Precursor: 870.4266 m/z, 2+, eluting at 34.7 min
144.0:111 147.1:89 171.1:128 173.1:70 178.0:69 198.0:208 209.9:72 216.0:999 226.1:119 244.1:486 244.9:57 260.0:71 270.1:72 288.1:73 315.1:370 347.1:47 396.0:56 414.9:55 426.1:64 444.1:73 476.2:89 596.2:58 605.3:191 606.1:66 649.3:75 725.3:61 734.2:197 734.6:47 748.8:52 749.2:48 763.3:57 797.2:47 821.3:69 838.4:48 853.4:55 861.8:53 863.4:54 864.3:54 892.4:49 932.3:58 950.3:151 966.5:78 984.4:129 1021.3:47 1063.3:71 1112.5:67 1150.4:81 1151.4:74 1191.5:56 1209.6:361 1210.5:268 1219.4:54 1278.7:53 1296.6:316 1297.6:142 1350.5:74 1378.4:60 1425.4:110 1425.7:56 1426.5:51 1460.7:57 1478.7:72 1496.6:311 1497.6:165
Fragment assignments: 147.1 y1 | 216.0 a2 | 226.1 b2-H2O | 244.1 b2 | 260.0 y2 | 315.1 b3 | 347.1 y3 | 426.1 b4-H2O | 444.1 b4 | 476.2 y4 | 605.3 y5 | 606.1 y5 iso1 | 734.2 y6 | 748.8 y13++ | 853.4 y7-H2O | 966.5 y8-H2O | 984.4 y8 | 1112.5 y9 | 1191.5 y10-H2O | 1209.6 y10 | 1210.5 y10 iso1 | 1278.7 y11-H2O | 1296.6 y11 | 1297.6 y11 iso1 | 1425.4 y12 | 1478.7 y13-H2O | 1496.6 y13 | 1497.6 y13 iso1
First choice: [Carbamidomethyl]-SVAESPQLHEEESLK
How sure: leaning, 70%
Could also be: n/a

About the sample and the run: For digestion, trypsin was used. Acquired with HCD fragmentation. Fragment masses are of low resolution, good to about 0.5 m/z.